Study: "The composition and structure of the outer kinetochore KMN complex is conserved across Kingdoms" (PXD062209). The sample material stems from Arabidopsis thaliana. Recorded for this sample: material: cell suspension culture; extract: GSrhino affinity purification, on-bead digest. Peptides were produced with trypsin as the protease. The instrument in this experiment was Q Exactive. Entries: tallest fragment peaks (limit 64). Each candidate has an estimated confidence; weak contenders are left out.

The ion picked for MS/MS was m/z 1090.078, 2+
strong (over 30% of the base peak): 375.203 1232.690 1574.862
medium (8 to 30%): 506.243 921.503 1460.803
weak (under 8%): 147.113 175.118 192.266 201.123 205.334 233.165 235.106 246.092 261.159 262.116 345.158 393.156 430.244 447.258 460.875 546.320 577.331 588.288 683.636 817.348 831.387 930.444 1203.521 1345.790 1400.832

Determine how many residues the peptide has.
Length: 20 residues.

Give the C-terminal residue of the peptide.
That is lysine (K).

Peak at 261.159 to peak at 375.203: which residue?
The gap comes to 114.044. The residue that fits is asparagine (N), residue mass 114.043.

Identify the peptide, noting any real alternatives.
LFNMVNDLPTIFEVVAGTAK 0.99

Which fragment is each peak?
147.113: y1, 201.123: y2-17, 233.165: a2, 246.092: internal NM, 261.159: b2, 262.116: internal FN, 345.158: internal NMV, 375.203: b3, 393.156: internal FNM, 447.258: y5, 506.243: b4, 546.320: y6, 588.288: b5-17, 817.348: b7-17, 921.503: y9, 930.444: b8-17, 1232.690: y12, 1345.790: y13, 1460.803: y14, 1574.862: y15

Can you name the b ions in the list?
b2, b3 and b4.